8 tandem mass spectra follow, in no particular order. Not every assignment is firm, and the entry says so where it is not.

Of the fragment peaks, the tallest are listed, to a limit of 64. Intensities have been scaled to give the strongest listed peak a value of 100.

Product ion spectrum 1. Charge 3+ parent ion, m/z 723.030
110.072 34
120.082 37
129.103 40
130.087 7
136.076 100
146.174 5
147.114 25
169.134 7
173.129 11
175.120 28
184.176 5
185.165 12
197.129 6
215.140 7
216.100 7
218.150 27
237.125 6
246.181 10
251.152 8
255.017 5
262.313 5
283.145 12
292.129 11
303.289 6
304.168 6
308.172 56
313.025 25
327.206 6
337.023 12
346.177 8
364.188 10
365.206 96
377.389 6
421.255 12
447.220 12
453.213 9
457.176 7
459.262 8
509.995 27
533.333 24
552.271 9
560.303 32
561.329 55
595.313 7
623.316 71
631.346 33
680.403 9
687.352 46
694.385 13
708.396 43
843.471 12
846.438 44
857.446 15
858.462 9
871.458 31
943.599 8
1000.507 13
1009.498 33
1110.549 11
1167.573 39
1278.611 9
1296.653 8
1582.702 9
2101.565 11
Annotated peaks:
  147.114 y1 +K
  218.150 y2 +A
  447.220 y4 +ND
  560.303 y5 +L
  631.346 y6 +A
  846.438 y8 +SQ
  1009.498 y9 +Y
  1110.549 y10 +T
  1167.573 y11 +G
  365.206 b3 +RAH
  561.329 b5 +PV
  708.396 b6 +F
  871.458 b7 +Y
  129.103 y1-H2O
  130.087 y1-NH3
  1278.611 y12-NH3
  533.333 a5
  680.403 a6
  843.471 a7
  169.134 internal PV-CO
  197.129 internal PV
  216.100 internal SQ
  292.129 internal YQ
  110.072 imm. H
  120.082 imm. F
  136.076 imm. Y
Plausible peptides:
- RAHPVFYQGTYSQALNDAK at M+1 (0.80)
- RAHPVFYQ[Deamidated]GTYSQALNDAK (0.10)
The extra dalton could be deamidation or an isotope peak.

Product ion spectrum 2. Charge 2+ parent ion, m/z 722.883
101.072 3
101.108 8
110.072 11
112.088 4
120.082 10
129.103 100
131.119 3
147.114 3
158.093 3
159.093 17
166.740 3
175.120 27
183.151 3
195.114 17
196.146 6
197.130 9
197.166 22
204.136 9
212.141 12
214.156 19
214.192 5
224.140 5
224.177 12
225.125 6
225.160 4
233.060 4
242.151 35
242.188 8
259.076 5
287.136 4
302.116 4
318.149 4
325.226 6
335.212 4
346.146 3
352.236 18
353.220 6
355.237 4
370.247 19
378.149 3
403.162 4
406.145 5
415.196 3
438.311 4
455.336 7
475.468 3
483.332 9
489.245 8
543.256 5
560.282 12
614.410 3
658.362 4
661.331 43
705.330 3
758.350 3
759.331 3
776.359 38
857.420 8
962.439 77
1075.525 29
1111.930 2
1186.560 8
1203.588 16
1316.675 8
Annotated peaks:
  175.120 y1 +R
  489.245 y4 +GQE
  560.282 y5 +A
  661.331 y6 +T
  776.359 y7 +D
  962.439 y8 +W
  1075.525 y9 +L
  1203.588 y10 +Q
  1316.675 y11 +I
  242.188 b2 +KI
  370.247 b3 +Q
  483.332 b4 +L
  158.093 y1-NH3
  287.136 y2-NH3
  415.196 y3-NH3
  543.256 y5-NH3
  758.350 y7-H2O
  759.331 y7-NH3
  1186.560 y10-NH3
  224.177 b2-H2O
  225.160 b2-NH3
  352.236 b3-H2O
  353.220 b3-NH3
  101.108 a1
  214.192 a2
  455.336 a4
  214.156 internal IQ-CO
  242.151 internal IQ
  302.116 internal WD
  355.237 internal IQL
  403.162 internal WDT
  101.072 imm. Q
  112.088 imm. R-NH3
  159.093 imm. W
Plausible peptides:
- KIQLWDTAGQER (0.40)
- KLQIWDTAGQER (0.40)
- KLQLWDTAGQER (0.15)
The I/L forms fit the peaks equally well.

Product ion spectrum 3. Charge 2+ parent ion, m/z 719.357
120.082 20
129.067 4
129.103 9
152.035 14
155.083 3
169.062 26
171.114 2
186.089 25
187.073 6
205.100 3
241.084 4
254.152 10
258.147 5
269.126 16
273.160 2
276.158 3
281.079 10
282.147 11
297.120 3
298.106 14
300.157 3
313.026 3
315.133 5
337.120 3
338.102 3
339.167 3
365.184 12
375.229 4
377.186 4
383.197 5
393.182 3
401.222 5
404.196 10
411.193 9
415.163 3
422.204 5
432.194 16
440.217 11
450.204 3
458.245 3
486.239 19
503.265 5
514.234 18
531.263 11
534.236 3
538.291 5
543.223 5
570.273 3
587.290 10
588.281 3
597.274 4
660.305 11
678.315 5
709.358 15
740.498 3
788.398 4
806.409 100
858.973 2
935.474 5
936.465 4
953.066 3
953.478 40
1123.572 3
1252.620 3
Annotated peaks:
  276.158 y2 +EK
  375.229 y3 +V
  538.291 y4 +Y
  709.358 y6 +GN
  806.409 y7 +P
  953.478 y8 +F
  1123.572 y10 +GL
  1252.620 y11 +E
  186.089 b2 +GQ
  315.133 b3 +E
  129.103 y1-H2O
  258.147 y2-H2O
  788.398 y7-H2O
  935.474 y8-H2O
  936.465 y8-NH3
  169.062 b2-NH3
  297.120 b3-H2O
  298.106 b3-NH3
  155.083 internal PG
  171.114 internal GL
  187.073 internal EG
  269.126 internal PGN
  282.147 internal EGL-H2O
  300.157 internal EGL
  377.186 internal NYV
  432.194 internal PGNY
  531.263 internal PGNYV
  660.305 internal PGNYVE
  120.082 imm. F
Plausible peptides:
- GQEGLFPGNYVEK (0.99)

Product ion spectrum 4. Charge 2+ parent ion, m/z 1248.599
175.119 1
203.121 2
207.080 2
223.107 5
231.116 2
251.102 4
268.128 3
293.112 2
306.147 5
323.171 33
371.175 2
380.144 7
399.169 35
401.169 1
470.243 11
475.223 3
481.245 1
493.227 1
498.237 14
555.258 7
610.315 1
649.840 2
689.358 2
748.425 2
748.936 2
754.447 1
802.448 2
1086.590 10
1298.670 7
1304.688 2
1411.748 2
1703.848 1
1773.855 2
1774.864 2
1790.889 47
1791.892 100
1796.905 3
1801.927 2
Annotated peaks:
  175.119 y1 +R
  475.223 y4 +GNE
  689.358 y6 +TI
  802.448 y7 +I
  1086.590 y10 +GQV
  1298.670 y12 +PD
  649.840 y12²⁺
  1411.748 y13 +L
  1703.848 y15 +YE
  1790.889 y16 +S
  1773.855 y16-NH3
  380.144 internal SYE
  493.227 internal SYEL
  610.315 internal PDGQVI
  1774.864 y16-NH3+i
  1791.892 y16+i
Plausible peptides:
- SSSSVEKSYELPDGQVITIGNER at M+1 (0.90)

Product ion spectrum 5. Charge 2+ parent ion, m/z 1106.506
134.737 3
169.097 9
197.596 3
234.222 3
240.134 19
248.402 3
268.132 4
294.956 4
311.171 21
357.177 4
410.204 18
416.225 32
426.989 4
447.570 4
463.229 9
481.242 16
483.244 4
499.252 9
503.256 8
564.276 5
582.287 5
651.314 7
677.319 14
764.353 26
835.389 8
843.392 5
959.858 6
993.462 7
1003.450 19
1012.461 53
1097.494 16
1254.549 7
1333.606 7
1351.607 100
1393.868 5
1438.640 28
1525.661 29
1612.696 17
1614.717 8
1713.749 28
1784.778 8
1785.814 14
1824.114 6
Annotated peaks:
  416.225 y4
  503.256 y5 +S
  677.319 y7 +SS
  764.353 y8 +S
  835.389 y9 +A
  993.462 y11 +SA
  1254.549 y14 +SSS
  1351.607 y15 +P
  1438.640 y16 +S
  1525.661 y17 +S
  1612.696 y18 +S
  1713.749 y19 +T
  1784.778 y20 +A
  1012.461 y23²⁺ +PAA
  357.177 b4
  499.252 b6 +AA
  1333.606 y15-H2O
  1003.450 y23-H2O²⁺
  268.132 b3-H2O
  410.204 b5-H2O
  481.242 b6-H2O
  582.287 b7-H2O
  1097.494 precursor-H2O²⁺
  169.097 internal PA
  240.134 internal PAA
  311.171 internal PAAA
Plausible peptides:
- STPAAATSSSPSSSSAASSSSPGSR (0.99)

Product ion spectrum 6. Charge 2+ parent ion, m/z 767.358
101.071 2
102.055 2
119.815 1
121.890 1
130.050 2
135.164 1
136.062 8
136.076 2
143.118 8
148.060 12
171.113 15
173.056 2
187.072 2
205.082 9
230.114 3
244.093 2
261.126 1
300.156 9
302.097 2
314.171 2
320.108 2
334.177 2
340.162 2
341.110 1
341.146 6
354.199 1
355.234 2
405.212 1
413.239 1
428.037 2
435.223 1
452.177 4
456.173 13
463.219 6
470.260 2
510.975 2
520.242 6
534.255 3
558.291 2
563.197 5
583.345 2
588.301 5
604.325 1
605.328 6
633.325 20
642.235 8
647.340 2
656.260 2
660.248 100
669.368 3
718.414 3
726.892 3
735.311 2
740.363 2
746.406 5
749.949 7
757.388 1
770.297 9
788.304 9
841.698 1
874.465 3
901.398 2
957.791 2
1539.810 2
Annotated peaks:
  148.060 y1 +E
  205.082 y2 +G
  320.108 y3 +D
  563.197 y5 +N[Deamidated]Q
  660.248 y6 +P
  788.304 y7 +Q
  901.398 y8 +I
  171.113 b2 +AV
  300.156 b3 +E
  463.219 b4 +Y
  520.242 b5 +G
  633.325 b6 +L
  746.406 b7 +I
  874.465 b8 +Q
  130.050 y1-H2O
  187.072 y2-H2O
  302.097 y3-H2O
  642.235 y6-H2O
  770.297 y7-H2O
  143.118 a2
  435.223 a4
  605.328 a6
  718.414 a7
  173.056 internal DG
  244.093 internal N[Deamidated]Q
  334.177 internal YGL
  341.146 internal QPN[Deamidated]
  355.234 internal LIQ
  456.173 internal PN[Deamidated]QD
  101.071 imm. Q
  102.055 imm. E
  136.076 imm. Y
Plausible peptides:
- AVEYGLIQPN[Deamidated]QDGE (0.65)
- AVEYGLIQPNQ[Deamidated]DGE (0.35)
These differ only in where the modification sits.

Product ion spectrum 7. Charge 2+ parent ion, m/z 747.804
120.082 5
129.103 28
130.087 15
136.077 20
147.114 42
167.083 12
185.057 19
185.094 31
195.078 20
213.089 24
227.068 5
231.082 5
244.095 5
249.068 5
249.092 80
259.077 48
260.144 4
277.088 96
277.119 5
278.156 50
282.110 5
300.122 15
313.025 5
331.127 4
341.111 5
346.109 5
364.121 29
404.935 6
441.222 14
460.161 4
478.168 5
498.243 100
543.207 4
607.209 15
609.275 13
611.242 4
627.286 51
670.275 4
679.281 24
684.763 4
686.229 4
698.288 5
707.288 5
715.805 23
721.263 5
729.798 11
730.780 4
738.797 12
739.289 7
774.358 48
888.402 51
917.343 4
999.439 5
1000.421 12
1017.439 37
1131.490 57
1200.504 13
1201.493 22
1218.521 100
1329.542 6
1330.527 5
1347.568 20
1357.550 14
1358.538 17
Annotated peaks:
  147.114 y1 +K
  278.156 y2 +M
  441.222 y3 +Y
  498.243 y4 +G
  627.286 y5 +E
  774.358 y6 +F
  888.402 y7 +N
  1017.439 y8 +E
  1131.490 y9 +N
  1218.521 y10 +S
  1347.568 y11 +E
  277.088 b2 +M[Oxidation]E
  364.121 b3 +S
  478.168 b4 +N
  607.209 b5 +E
  129.103 y1-H2O
  130.087 y1-NH3
  260.144 y2-H2O
  609.275 y5-H2O
  999.439 y8-H2O
  1000.421 y8-NH3
  1200.504 y10-H2O
  1201.493 y10-NH3
  213.089 b2-CH4SO
  259.077 b2-H2O
  300.122 b3-CH4SO
  346.109 b3-H2O
  543.207 b5-CH4SO
  249.092 a2
  715.805 precursor-CH4SO²⁺
  738.797 precursor-H2O²⁺
  739.289 precursor-NH3²⁺
  244.095 internal NE
  277.119 internal FE
  331.127 internal ESN
  120.082 imm. F
  136.077 imm. Y
Plausible peptides:
- M[Oxidation]ESNENFEGYMK (0.99)

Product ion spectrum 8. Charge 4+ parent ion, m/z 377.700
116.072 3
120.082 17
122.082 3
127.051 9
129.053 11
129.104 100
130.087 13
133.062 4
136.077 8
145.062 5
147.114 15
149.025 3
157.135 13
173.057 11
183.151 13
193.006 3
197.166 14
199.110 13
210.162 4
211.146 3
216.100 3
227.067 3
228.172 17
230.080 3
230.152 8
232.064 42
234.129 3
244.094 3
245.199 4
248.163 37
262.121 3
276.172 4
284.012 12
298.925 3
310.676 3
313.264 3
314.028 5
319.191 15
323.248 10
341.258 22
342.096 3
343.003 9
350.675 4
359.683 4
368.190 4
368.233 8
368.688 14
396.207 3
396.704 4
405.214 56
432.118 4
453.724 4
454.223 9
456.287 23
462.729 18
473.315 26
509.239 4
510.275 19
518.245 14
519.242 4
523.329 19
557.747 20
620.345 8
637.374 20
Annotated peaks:
  147.114 y1 +K
  248.163 y2 +T
  523.329 y4 +FK
  637.374 y5 +N
  319.191 y5²⁺
  405.214 y7²⁺ +GD
  462.729 y8²⁺ +D
  228.172 b2 +KV
  341.258 b3 +I
  456.287 b4 +D
  129.104 y1-H2O
  130.087 y1-NH3
  230.152 y2-H2O
  116.072 y2-NH3²⁺
  620.345 y5-NH3
  310.676 y5-NH3²⁺
  368.190 y6-NH3²⁺
  396.207 y7-H2O²⁺
  396.704 y7-NH3²⁺
  453.724 y8-H2O²⁺
  518.245 y9-NH3²⁺
  210.162 b2-H2O
  211.146 b2-NH3
  323.248 b3-H2O
  313.264 a3
  145.062 internal DG-CO
  173.057 internal DG
  216.100 internal DQ-CO
  230.080 internal DN
  244.094 internal DQ
  262.121 internal NF
  276.172 internal FK
  120.082 imm. F
Plausible peptides:
- KVIDQDGDNFKTK (0.90)

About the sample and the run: Sample source (organism): Homo sapiens. How were the ions fragmented? By HCD.